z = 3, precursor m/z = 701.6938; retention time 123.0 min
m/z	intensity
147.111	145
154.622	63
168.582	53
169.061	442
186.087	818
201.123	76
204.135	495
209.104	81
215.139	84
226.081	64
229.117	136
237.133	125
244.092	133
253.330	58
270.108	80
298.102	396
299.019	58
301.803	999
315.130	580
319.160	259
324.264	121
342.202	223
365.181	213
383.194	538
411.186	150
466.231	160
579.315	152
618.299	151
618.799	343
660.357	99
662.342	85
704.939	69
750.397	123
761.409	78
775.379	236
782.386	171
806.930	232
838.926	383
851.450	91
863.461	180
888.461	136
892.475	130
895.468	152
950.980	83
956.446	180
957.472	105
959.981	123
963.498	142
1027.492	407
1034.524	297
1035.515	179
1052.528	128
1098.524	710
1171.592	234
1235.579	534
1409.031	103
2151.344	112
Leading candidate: ANELLDIVHAAMVM[Oxidation]LFDGK [likely, 65%]; or ANELLDIVHAAM[Oxidation]VMLFDGK [long shot, 30%]
The site of the modification is ambiguous.
From protein: Methyltransferase (SMACR_09788, A0A8S8ZBT3)
Neutral mass: 2102.060 Da
Peak assignments (first sequence):
  147.11 y1
  169.06 b2-NH3
  186.09 b2
  201.12 internal-LD-CO
  204.14 y2
  209.10 internal-HA
  226.08 internal-NE-H2O
  229.12 internal-LD
  237.13 internal-VH
  244.09 internal-NE
  298.10 b3-NH3
  315.13 b3
  319.16 y3
  342.20 internal-LLD
  411.19 b4-NH3
  466.23 y4
  579.32 y5
  618.30 y11 2+
  851.45 b8-NH3
  950.98 y17-NH3 2+
  956.45 y8
  963.50 y9-CH4SO
  1027.49 y9
  1098.52 y10
  1171.59 y11-CH4SO
  1235.58 y11

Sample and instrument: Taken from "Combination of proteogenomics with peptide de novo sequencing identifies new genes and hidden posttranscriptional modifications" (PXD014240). The sample was prepared from Sordaria macrospora. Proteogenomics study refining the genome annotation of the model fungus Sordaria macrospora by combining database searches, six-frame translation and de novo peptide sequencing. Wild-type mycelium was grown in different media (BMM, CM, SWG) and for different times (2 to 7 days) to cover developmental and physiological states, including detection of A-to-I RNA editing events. Conditions of this sample: strain: R19027 (wild type); genotype: wild type; genome: PRJNA391581; material: mycelium; time: 7 days; medium: BMM liquid medium; method: trypsin digestion, pH 8. Proteolysis: trypsin.